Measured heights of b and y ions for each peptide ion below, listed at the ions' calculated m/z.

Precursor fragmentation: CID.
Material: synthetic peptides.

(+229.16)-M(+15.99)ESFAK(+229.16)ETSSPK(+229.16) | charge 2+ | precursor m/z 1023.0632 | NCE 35
376.276   190 = y1+
377.206   20 = b1+
439.245   10 = y6++
473.328   999 = y2+
506.248   30 = b2+
560.361   230 = y3+
584.825   30 = b6++
593.280   50 = b3+
617.874   90 = y7++
647.393   230 = y4+
649.347   70 = b7++
653.393   20 = y8++
699.871   40 = b8++
726.927   30 = y9++
740.349   70 = b4+
748.440   460 = y5+
770.443   480 = y10++
786.903   60 = b10++
811.386   170 = b5+
834.964   190 = y11++
835.429   110 = b11++
877.483   350 = y6+
1168.644   190 = b6+
1234.741   300 = y7+
1297.686   310 = b7+
1305.778   140 = y8+
1398.734   70 = b8+
1452.846   40 = y9+
1485.766   140 = b9+
1539.878   300 = y10+
1572.798   480 = b10+
1668.921   60 = y11+
1669.851   70 = b11+

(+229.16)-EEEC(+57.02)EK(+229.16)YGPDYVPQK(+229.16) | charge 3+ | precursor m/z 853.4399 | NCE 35
359.213   60 = b1+
376.276   160 = y1+
488.255   70 = b2+
504.334   30 = y2+
601.387   999 = y3+
617.298   80 = b3+
632.318   230 = b6++
700.456   120 = y4+
713.850   190 = b7++
742.361   320 = b8++
777.329   70 = b4+
790.887   70 = b9++
826.974   130 = y10++
848.400   40 = b10++
863.519   190 = y5+
891.496   10 = y11++
906.371   90 = b5+
929.932   460 = b11++
971.511   100 = y12++
979.466   939 = b12++
1027.993   20 = b13++
1036.032   20 = y13++
1075.599   70 = y7+
1092.022   50 = b14++
1100.553   150 = y14++
1132.620   110 = y8+
1263.629   20 = b6+
1295.683   40 = y9+
1426.693   20 = b7+
1957.925   10 = b12+

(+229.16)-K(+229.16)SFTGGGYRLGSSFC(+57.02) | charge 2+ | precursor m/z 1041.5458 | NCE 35
326.117   20 = y2+
495.229   20 = y8++
547.324   30 = b7++
552.251   40 = y10++
557.202   20 = y5+
587.428   450 = b1+
628.856   80 = b8++
631.285   60 = y12++
670.286   50 = y6+
674.460   120 = b2+
704.819   30 = y13++
706.906   290 = b9++
748.335   20 = y14++
763.448   80 = b10++
791.959   110 = b11++
821.529   280 = b3+
826.388   110 = y7+
835.475   180 = b12++
878.991   350 = b13++
922.576   190 = b4+
952.525   999 = b14++
979.598   220 = b5+
989.451   200 = y8+
1046.472   30 = y9+
1093.641   140 = b7+
1103.494   120 = y10+
1160.515   300 = y11+
1256.704   130 = b8+
1261.563   230 = y12+
1408.631   190 = y13+
1412.805   60 = b9+
1495.663   480 = y14+
1525.889   20 = b10+
1582.911   30 = b11+
1756.975   10 = b13+
1904.043   10 = b14+

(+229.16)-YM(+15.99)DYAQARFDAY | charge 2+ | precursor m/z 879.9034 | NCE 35
393.234   40 = b1+
540.269   10 = b2+
622.800   40 = b8++
655.296   360 = b3+
671.315   20 = y5+
696.334   10 = b9++
742.352   30 = y6+
753.848   999 = b10++
789.366   140 = b11++
818.359   40 = b4+
870.410   150 = y7+
889.396   20 = b5+
941.448   30 = y8+
1017.455   50 = b6+
1088.492   30 = b7+
1104.511   699 = y9+
1219.538   30 = y10+
1366.573   40 = y11+

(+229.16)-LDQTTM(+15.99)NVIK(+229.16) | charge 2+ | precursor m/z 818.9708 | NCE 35
343.254   133 = b1+
376.276   533 = y1+
458.281   999 = b2+
489.360   333 = y2+
586.340   200 = b3+
588.428   67 = y3+
687.387   200 = b4+
702.471   133 = y4+
950.554   67 = y6+
1049.513   67 = b7+
1051.602   133 = y7+
1148.582   200 = b8+
1179.661   400 = y8+
1261.666   333 = b9+
1294.687   133 = y9+

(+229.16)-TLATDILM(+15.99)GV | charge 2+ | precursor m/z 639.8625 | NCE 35
322.143   400 = y3+
435.227   400 = y4+
444.302   40 = b2+
515.339   120 = b3+
548.311   40 = y5+
616.387   400 = b4+
663.338   40 = y6+
731.414   160 = b5+
764.386   80 = y7+
835.423   40 = y8+
844.498   879 = b6+
957.582   999 = b7+
1104.617   80 = b8+
1161.639   40 = b9+

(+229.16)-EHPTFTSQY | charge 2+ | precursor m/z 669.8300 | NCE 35
310.140   62 = y2+
347.690   31 = b4++
359.213   73 = b1+
397.172   52 = y3+
421.224   52 = b5++
471.748   198 = b6++
490.727   10 = y8++
496.272   479 = b2+
498.219   94 = y4+
515.264   114 = b7++
579.293   999 = b8++
593.324   21 = b3+
645.288   104 = y5+
694.372   125 = b4+
746.336   21 = y6+
841.441   281 = b5+
843.388   239 = y7+
942.488   198 = b6+
980.447   21 = y8+
1029.520   146 = b7+
1157.579   10 = b8+

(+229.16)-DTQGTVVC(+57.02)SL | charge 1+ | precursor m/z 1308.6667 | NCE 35
446.245   30 = b2+
574.303   180 = b3+
631.325   140 = b4+
732.373   529 = b5+
831.441   899 = b6+
863.429   20 = y8+
930.509   999 = b7+
964.477   20 = y9+
1090.540   400 = b8+
1177.572   240 = b9+